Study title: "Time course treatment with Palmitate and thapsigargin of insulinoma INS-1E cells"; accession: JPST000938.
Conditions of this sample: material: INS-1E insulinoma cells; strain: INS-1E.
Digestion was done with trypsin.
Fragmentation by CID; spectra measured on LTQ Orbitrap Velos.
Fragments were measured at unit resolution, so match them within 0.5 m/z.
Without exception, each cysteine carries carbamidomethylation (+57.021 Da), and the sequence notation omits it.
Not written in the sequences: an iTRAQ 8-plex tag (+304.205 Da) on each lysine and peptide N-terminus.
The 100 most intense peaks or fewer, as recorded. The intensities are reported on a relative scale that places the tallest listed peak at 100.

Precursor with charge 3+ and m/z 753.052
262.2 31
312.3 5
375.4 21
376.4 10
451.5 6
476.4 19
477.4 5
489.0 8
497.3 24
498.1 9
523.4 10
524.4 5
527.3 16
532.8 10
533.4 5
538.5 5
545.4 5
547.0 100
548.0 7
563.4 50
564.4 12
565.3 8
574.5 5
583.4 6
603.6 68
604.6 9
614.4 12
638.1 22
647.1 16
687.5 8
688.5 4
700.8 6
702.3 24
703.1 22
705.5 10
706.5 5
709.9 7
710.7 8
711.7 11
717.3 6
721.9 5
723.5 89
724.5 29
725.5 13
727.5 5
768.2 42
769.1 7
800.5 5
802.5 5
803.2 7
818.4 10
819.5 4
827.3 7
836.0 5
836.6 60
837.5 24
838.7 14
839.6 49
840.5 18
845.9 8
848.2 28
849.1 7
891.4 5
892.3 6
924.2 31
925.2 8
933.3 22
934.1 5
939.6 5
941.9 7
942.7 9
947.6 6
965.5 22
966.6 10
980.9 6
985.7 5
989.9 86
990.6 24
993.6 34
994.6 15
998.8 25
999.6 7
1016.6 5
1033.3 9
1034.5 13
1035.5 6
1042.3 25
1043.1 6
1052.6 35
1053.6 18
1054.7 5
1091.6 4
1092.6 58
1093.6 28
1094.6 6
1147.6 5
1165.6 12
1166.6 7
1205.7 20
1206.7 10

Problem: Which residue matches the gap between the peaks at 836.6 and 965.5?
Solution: The residue matching the gap of 128.9 is glutamate (E), residue mass 129.0.

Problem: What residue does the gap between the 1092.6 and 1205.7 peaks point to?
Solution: Subtraction gives 113.1, which matches the residue mass of leucine or isoleucine (L/I) (113.1).

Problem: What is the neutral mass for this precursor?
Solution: First m/z − 1.00728, then × 3: 2256.134 Da.

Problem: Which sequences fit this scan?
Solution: AFSDNPGVLSELCSTLSR
Estimated probability: 99%

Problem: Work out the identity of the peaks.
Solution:
547.0  b8++
723.5  y6
989.9  b16-H2O++
603.6  b9++
836.6  y7
1092.6  b8
563.4  y5
839.6  b5
768.2  b12++
1052.6  y9
993.6  b7
262.2  y2
724.5  y6 M+1
848.2  b13++
1093.6  b8 M+1
998.8  b16++
1042.3  b17++
837.5  y7 M+1
638.1  b10-H2O++
965.5  y8
375.4  y3
1205.7  b9
476.4  y4
1053.6  y9 M+1
840.5  b5 M+1
647.1  b10++
994.6  b7 M+1
564.4  y5 M+1
1165.6  y10
711.7  b11++
966.6  y8 M+1
818.4  y7-H2O
1206.7  b9 M+1
523.4  b2
1033.3  b17-H2O++
709.9  y13++
1166.6  y10 M+1
583.4  y10++
947.6  y8-H2O
477.4  y4 M+1
545.4  y5-H2O